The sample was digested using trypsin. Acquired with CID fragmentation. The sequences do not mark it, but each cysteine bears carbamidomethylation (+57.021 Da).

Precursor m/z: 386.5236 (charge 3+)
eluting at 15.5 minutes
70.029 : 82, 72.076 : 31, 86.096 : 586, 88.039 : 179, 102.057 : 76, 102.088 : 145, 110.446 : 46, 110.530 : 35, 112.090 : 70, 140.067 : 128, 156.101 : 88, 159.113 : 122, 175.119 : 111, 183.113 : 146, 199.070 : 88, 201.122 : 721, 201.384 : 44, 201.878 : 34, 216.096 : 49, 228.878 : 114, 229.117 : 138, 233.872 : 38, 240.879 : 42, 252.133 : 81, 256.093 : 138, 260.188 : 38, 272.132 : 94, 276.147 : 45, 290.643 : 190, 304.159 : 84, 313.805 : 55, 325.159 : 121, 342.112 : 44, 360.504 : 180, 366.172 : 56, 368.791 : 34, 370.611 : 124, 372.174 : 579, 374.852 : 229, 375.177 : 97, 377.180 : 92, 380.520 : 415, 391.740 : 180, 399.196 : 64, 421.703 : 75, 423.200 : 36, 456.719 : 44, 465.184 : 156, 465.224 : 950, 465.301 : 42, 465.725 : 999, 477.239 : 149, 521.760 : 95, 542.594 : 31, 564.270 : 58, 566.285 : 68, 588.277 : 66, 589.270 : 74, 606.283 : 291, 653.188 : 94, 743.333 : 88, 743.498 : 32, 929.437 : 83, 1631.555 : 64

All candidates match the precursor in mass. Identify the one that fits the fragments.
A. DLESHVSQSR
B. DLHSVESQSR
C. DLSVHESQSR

C
For the b and y ions, the match counts are 6 for A, 8 for B and 10 for C.

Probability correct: 0.99
Labelled peaks:
86.096	imm(L/I)
88.039	a1
175.119	y1
201.122	a2
216.096	SQ internal
229.117	b2
372.174	y6++
380.520	p-H2O+++
421.703	y7++
456.719	y8-NH3++
465.224	y8++
465.725	y8++ isotope
477.239	y4
521.760	y9++
588.277	y5-H2O
606.283	y5
743.333	y6
929.437	y8